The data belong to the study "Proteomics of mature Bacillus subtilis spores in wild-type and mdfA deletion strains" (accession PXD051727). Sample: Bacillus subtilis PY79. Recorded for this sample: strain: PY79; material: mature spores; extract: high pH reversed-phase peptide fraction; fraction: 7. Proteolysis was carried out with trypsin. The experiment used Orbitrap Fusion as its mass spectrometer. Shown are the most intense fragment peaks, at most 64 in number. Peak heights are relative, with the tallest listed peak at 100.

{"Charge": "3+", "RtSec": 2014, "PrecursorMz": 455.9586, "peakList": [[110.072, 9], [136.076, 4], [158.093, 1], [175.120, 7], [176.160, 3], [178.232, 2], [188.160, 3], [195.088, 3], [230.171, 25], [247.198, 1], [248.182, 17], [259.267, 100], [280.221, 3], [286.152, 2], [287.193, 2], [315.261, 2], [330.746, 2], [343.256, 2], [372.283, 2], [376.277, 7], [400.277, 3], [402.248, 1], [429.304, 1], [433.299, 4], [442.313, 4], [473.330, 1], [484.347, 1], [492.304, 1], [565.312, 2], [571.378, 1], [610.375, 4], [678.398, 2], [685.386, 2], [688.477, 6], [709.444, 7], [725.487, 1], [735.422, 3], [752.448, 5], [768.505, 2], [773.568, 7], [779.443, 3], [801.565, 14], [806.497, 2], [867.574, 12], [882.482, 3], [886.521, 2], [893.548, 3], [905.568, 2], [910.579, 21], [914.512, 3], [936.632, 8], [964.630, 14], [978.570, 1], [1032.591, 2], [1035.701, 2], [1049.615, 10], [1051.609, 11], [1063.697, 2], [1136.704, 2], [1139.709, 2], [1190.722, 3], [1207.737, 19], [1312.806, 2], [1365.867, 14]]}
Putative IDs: {"(+229.16)-K(+229.16)TLYVQR": 0.99}
PTMs: a TMT 6/10/11-plex tag on the N-terminus and a TMT 6/10/11-plex tag on K1
Chemical formula: C57[13C]8H110N14[15N]2O15
Theoretical neutral mass: 1364.8546 Da
Mass error: -0.4 ppm
Explained intensity: 28%
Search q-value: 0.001
Species: Bacillus subtilis
Cleavage: one end was not made by the enzyme
Order taken from the database: none
Interpreted peaks: [(230.171, "cleaved tag"), (1365.867, "precursor"), (801.565, "b3"), (964.630, "b4"), (936.632, "a4"), (175.120, "y1"), (773.568, "a3"), (688.477, "b2"), (136.076, "imm. Y"), (779.443, "y6"), (565.312, "y4"), (678.398, "y5"), (1063.697, "b5"), (1035.701, "a5"), (286.152, "y2-NH3"), (158.093, "y1-NH3"), (402.248, "y3")]